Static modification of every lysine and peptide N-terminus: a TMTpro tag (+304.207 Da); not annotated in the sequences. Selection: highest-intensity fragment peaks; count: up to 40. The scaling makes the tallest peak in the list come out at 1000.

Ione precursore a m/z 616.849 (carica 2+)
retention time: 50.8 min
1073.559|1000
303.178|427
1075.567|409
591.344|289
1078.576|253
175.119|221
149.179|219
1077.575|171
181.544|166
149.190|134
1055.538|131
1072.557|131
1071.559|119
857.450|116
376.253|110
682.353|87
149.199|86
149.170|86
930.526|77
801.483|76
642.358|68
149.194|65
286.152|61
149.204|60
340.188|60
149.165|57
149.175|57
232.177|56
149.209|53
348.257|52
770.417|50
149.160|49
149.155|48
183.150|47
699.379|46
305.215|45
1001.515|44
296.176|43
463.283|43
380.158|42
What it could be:
  ASAGPLEQR, confident, 99%
Theoretical neutral mass: 1231.6845 Da
Bonds covered: 7 of 8
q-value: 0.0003
Taxon: Mus musculus
Precursor neutral mass: 1231.683 Da
Matched peaks: 175.12 = y1 | 286.15 = y2-NH3 | 303.18 = y2 | 305.22 = cleaved tag | 340.19 = int. PLE | 348.26 = a1 | 376.25 = b1 | 463.28 = b2 | 591.34 = b4 | 642.36 = y5 | 682.35 = y6-NH3 | 699.38 = y6 | 770.42 = y7 | 801.48 = b6 | 857.45 = y8 | 930.53 = b7

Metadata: Biological source: Mus musculus. Sample details: strain: Ts65Dn x B6C3F1 offspring; material: cerebral cortex synaptic fraction; extract: Triton-insoluble synaptic fraction. Digested with trypsin. Note that the instrument was Orbitrap Fusion.